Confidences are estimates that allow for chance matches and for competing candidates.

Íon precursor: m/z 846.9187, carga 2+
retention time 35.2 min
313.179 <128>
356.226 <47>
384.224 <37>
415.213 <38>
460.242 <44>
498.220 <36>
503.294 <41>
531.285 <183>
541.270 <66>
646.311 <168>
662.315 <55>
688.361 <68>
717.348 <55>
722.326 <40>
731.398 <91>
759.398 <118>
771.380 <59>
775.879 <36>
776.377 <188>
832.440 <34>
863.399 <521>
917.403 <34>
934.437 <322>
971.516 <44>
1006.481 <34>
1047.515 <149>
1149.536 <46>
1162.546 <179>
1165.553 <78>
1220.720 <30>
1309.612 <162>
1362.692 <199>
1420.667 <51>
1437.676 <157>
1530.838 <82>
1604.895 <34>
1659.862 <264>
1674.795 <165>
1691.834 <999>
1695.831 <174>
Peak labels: 460.242 -> y4 | 662.315 -> y6 +MA | 776.377 -> y7 +N | 863.399 -> y8 +S | 934.437 -> y9 +A | 1047.515 -> y10 +L | 1309.612 -> y12 +FD | 1437.676 -> y14 +GA | 775.879 -> y15^2 +I | 313.179 -> b4 | 384.224 -> b5 +A | 531.285 -> b6 +F | 646.311 -> b7 +D | 759.398 -> b8 +L | 1162.546 -> b12 | 917.403 -> y9-NH3 | 356.226 -> a5 | 503.294 -> a6
Peptide call: AAIGAFDLASNMAEGVR
Certainty: 99%
Alternative assignments: -
Formula: C72H117N21O24S
Monoisotopic mass: 1691.8301 Da
Error: -4.3 ppm
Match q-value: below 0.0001
Source protein: Vacuolar protein sorting-associated protein (PDIGIT_LOCUS3501, A0A9W4U7I2)
Measured neutral mass: 1691.823 Da
Residues whose order the peaks leave open: E14-R17

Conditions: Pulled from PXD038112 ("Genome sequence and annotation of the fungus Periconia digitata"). Derived from Periconia digitata. Sample details: strain: Y3 (CNCM I-4278); material: mycelium. Digestion protease: trypsin. Mass spectrometer used: timsTOF Pro.